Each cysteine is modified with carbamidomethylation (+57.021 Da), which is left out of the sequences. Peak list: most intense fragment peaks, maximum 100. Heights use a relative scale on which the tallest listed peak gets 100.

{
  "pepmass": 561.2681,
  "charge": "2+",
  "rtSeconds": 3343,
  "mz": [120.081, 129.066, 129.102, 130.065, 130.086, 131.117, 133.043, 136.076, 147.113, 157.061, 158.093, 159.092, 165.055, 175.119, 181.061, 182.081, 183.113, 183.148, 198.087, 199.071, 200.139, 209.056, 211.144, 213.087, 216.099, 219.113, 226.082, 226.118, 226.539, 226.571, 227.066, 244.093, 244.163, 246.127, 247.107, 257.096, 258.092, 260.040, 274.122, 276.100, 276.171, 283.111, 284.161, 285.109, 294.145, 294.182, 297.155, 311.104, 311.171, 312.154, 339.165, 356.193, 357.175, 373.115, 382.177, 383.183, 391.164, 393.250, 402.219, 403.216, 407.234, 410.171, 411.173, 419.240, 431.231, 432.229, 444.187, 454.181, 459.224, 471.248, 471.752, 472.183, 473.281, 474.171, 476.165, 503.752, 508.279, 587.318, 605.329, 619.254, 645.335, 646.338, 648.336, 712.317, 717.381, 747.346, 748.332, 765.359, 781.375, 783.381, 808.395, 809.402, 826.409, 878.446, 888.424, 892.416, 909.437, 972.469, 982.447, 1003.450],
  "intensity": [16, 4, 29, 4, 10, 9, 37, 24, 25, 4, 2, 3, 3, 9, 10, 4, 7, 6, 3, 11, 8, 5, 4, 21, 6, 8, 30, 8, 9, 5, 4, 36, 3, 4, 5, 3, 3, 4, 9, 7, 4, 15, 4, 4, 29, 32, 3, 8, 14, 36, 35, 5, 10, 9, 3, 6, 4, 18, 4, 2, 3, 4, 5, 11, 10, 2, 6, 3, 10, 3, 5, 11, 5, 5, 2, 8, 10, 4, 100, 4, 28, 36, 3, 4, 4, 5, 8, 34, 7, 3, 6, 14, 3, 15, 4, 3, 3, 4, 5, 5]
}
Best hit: ENLCPDVFK (99%)
Modified residues: only the fixed ones; Molecular formula: C49H76N12O16S; Error: -0.6 ppm; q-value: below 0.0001; From protein: Ferredoxin (Ferpe_0002, H9U9H2); Position in protein: 17-25; Taxon: Fervidobacterium pennivorans; Peptide ends: one end was not made by the enzyme; Stretches of unproven order: E1-N2
Fragment matches:
120.081  F immonium
129.102  y1-H2O
130.086  y1-NH3
133.043  C(cam) immonium
147.113  y1
216.099  a2
226.082  b2-H2O
227.066  b2-NH3
244.093  b2
246.127  y4-NH3^2+
276.171  y2-H2O
294.182  y2
312.154  internal PDV
339.165  b3-H2O
357.175  b3
373.115  internal CPD
383.183  y6^2+
393.250  y3
459.224  internal PDVF
472.183  internal CPDV
508.279  y4
587.318  y5-H2O
605.329  y5
747.346  y6-H2O
748.332  y6-NH3
765.359  y6
878.446  y7

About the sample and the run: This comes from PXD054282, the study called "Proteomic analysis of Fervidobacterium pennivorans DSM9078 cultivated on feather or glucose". Source organism: Fervidobacterium pennivorans DSM 9078. Recorded for this sample: strain: DSM 9078; genome: CP003260. Protein digestion was performed with trypsin. Data acquired on Orbitrap Exploris 480.